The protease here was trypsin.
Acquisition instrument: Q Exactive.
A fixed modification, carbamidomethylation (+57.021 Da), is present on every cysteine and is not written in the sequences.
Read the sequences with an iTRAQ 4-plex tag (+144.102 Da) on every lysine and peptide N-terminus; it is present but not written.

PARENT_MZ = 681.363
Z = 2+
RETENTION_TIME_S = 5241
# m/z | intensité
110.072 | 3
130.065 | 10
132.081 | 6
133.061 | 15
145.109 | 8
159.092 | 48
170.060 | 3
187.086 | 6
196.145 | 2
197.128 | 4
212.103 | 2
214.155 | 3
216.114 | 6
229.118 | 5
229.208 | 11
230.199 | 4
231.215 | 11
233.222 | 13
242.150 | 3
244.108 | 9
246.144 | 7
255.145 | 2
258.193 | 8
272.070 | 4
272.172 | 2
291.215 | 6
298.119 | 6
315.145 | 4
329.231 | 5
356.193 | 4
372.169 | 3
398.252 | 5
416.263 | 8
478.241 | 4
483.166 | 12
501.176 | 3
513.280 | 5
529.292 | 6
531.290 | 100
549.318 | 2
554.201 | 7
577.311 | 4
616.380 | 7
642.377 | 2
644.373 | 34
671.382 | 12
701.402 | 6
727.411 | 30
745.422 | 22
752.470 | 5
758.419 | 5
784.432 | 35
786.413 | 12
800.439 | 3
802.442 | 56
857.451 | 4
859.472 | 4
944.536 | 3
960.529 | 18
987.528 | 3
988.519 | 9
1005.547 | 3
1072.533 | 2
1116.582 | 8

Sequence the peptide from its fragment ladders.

Precursor (2+) at m/z 681.363: neutral mass 1360.711 Da.

For the b series, read from the N-terminus and start from a proton (1.007):
b1 258.193: +257.186 = L/I with the terminal +144.10
b2 329.231: +71.038 = A
b3 416.263: +87.032 = S
b4 531.290: +115.027 = D
b5 644.373: +113.083 = L/I
b6 745.422: +101.049 = T
b7 802.442: +57.020 = G
b8 988.519: +186.077 = W
b9 1116.582: +128.063 = Q
Between the last b ion and the whole peptide (MH+ - H2O): 227.13 = possibly A + R, or L/I + N, or Q + V (order not shown)

What the steps support is LASDLTGWQ(227.13 Da); they leave the rest open. Mass does not tell L from I, so L stands for either.

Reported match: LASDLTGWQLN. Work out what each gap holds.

227.13 = LN (calculated 227.127)
The whole peptide comes to 1360.711 Da, against 1360.711 measured.

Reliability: 99%
Identified fragments: {"y1": 133.061, "y2": 246.144, "b1": 258.193, "b2": 329.231, "b3": 416.263, "b4": 531.290, "b5": 644.373, "b6": 745.422, "b7": 802.442, "b8": 988.519, "b9": 1116.582, "y2-NH3": 229.118, "y3-H2O": 356.193, "b3-H2O": 398.252, "b4-H2O": 513.280, "b6-H2O": 727.411, "b7-H2O": 784.432, "a1": 230.199, "a5": 616.380, "a8": 960.529, "int QL-CO": 214.155, "int GW-CO": 216.114, "int QL": 242.150, "int GW": 244.108, "int WQ": 315.145, "int GWQ": 372.169, "immonium W": 159.092, "cleaved tag": 145.109}